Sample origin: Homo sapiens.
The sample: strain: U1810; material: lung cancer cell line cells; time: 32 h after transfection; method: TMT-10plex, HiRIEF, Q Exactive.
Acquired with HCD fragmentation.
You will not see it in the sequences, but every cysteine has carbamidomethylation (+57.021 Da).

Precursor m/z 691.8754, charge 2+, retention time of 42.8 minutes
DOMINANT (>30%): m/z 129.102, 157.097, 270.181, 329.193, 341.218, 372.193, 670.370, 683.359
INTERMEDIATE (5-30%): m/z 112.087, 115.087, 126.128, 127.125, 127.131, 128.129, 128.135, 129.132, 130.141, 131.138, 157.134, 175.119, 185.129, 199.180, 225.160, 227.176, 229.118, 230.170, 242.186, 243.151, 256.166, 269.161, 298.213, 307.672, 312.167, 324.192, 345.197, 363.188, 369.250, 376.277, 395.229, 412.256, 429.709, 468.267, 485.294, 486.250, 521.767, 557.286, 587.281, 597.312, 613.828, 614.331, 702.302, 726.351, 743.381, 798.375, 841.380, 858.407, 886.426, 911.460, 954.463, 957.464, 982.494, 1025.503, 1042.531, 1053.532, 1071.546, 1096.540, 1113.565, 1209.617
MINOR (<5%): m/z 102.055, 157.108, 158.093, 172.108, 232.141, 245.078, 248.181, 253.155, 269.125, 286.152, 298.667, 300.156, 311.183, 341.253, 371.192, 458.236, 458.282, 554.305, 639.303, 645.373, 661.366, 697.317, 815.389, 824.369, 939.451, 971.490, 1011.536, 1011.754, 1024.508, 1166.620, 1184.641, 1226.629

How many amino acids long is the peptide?
Peptide length = 12 residues.

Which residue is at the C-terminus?
That is arginine (R).

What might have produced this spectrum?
{"(carb)-LLAALDEERPGR": 0.99}

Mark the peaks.
m/z 157.097: b1
m/z 270.181: b2
m/z 372.193: y6(2+)
m/z 329.193: y3
m/z 341.218: b3
m/z 129.102: a1
m/z 683.359: prec-NH3(2+)
m/z 175.119: y1
m/z 614.331: y5
m/z 557.286: y10(2+)
m/z 613.828: y11(2+)
m/z 412.256: b4
m/z 185.129: internal LA
m/z 841.380: y7-NH3
m/z 363.188: y6-H2O(2+)
m/z 112.087: imm(R-NH3)
m/z 485.294: y4
m/z 1025.503: y9-NH3
m/z 954.463: y8-NH3
m/z 256.166: internal LAA
m/z 1096.540: y10-NH3
m/z 242.186: a2
m/z 858.407: y7
m/z 743.381: y6
m/z 312.167: y3-NH3
m/z 726.351: y6-NH3
m/z 521.767: y9(2+)
m/z 486.250: y8(2+)
m/z 429.709: y7(2+)
m/z 1042.531: y9
m/z 369.250: internal LAAL
m/z 1113.565: y10
m/z 157.134: internal LA-CO
m/z 468.267: y4-NH3
m/z 229.118: internal LD
m/z 597.312: y5-NH3
m/z 1209.617: y11-NH3
m/z 157.108: y1-H2O
m/z 158.093: y1-NH3
m/z 300.156: internal ALD
m/z 371.192: internal AALD
m/z 311.183: y3-H2O
m/z 245.078: internal DE
m/z 232.141: y2
m/z 971.490: y8
m/z 102.055: imm(E)
m/z 1024.508: y9-H2O
m/z 286.152: internal ER

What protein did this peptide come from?
Zinc finger CCCH-type with G patch domain-containing protein (ZGPAT, Q8N5A5), residues 62 to 73.